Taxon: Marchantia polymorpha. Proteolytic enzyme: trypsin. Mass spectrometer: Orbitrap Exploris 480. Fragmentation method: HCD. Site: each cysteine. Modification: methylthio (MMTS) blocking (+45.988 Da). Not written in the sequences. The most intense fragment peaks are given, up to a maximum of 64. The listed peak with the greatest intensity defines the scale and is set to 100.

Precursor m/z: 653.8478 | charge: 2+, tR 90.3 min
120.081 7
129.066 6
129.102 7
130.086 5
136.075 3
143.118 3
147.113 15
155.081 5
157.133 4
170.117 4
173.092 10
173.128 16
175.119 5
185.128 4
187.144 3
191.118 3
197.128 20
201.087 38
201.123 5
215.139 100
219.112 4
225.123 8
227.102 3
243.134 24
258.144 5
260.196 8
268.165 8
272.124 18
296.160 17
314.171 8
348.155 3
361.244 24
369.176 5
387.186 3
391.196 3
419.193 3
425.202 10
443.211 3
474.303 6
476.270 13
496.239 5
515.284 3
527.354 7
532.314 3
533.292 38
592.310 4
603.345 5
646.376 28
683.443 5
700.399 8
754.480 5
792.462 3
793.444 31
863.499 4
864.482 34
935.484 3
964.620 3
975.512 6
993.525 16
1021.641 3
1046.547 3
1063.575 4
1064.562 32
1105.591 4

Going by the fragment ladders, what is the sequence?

The precursor has m/z 653.8478 and charge 2+, which gives a neutral mass of 1305.681 Da.

y series, reading in from the C-terminus, initial value water plus a proton (19.018):
y1 147.113: +128.095 = K
y2 260.196: +113.083 = L/I
y3 361.244: +101.048 = T
y4 476.270: +115.026 = a mass that would fit D
y5 533.292: +57.022 = G
y6 646.376: +113.084 = L/I
y7 793.444: +147.068 = F
y8 864.482: +71.038 = A
y9 993.525: +129.043 = E
y10 1064.562: +71.037 = A
Step from the final y ion to the whole peptide (MH+): 242.13 = perhaps E + L/I, or K + N (order unknown)

b ladder, starting at 1.007 for a proton, read from the N-terminus:
b2 243.134: +242.127 = perhaps E + L/I, or K + N (order unknown)
b3 314.171: +71.037 = A
b4 443.211: +129.040 = E

So far the sequence reads [242.127 Da]AEAFLG[115.026 Da]TLK, with masses in place of the unread parts. Any L could be I.

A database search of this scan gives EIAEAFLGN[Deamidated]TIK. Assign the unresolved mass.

242.127 = EI (calculated 242.127)
115.026 = N[Deamidated] (calculated 115.027)
Its calculated mass is 1305.682 Da, and the precursor gives 1305.681.

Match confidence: 0.99
Assignments:
215.139 a2+
533.292 y5+
201.087 internal-AE
864.482 y8+
1064.562 y10+
793.444 y7+
646.376 y6+
243.134 b2+
361.244 y3+
272.124 internal-AEA
296.160 b3-H2O+
993.525 y9+
147.113 y1+
476.270 y4+
173.092 internal-AE-CO
425.202 b4-H2O+
225.123 b2-H2O+
314.171 b3+
260.196 y2+
120.081 Imm-F
129.102 y1-H2O+
975.512 y9-H2O+
496.239 b5-H2O+
130.086 y1-NH3+
219.112 internal-AF
157.133 internal-IA-CO
185.128 internal-IA
443.211 b4+
387.186 internal-LGN[Deamidated]T
419.193 internal-AEAF
191.118 internal-AF-CO
515.284 y5-H2O+
348.155 internal-EAF
1046.547 y10-H2O+